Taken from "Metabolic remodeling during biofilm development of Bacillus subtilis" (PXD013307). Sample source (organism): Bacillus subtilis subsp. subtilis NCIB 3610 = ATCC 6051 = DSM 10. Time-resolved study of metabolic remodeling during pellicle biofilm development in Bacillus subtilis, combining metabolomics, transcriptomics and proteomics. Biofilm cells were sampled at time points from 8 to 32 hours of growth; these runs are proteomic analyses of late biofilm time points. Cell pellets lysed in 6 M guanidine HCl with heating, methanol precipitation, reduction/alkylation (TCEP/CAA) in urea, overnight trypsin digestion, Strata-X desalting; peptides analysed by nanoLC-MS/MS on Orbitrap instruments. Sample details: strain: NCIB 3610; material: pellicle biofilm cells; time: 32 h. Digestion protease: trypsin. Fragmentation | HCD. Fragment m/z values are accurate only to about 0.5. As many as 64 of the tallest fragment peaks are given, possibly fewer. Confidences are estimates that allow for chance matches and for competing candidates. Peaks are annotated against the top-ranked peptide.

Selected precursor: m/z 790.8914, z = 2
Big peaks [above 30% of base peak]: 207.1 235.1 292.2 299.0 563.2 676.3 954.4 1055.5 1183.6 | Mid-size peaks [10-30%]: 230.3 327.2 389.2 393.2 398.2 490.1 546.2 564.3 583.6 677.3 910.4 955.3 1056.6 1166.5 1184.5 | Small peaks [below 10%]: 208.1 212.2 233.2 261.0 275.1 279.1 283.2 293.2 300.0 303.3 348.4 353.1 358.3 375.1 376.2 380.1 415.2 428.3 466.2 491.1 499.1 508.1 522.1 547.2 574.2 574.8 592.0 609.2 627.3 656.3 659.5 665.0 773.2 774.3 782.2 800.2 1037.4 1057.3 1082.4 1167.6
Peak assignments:
y2 +KR	303.3
y3 +Y	466.2
y4 +P	563.2
y5 +I	676.3
y7 +YD	954.4
y8 +T	1055.5
y9 +Q	1183.6
b2 +SF	235.1
b3 +Y	398.2
b5 +QT	627.3
y4-NH3	546.2
y9-NH3	1166.5
b3-H2O	380.1
b4-H2O	508.1
b5-H2O	609.2
b6-NH3	773.2
a2	207.1
y4-NH3 isotope	547.2
y4 isotope	564.3
y5 isotope	677.3
y7 isotope	955.3
y8 isotope	1056.6
y9-NH3 isotope	1167.6
y9 isotope	1184.5
Assignment: SFYQTYDIPYKR - 99%
Elemental formula: C75H105N17O21 | Calculated monoisotopic mass: 1579.7671 Da | Share of listed intensity explained: 64% | Cleavages seen: 8 of 11 | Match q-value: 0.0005 | Species: Bacillus subtilis | Stretches of unproven order: S1-F2, Y6-D7, K11-R12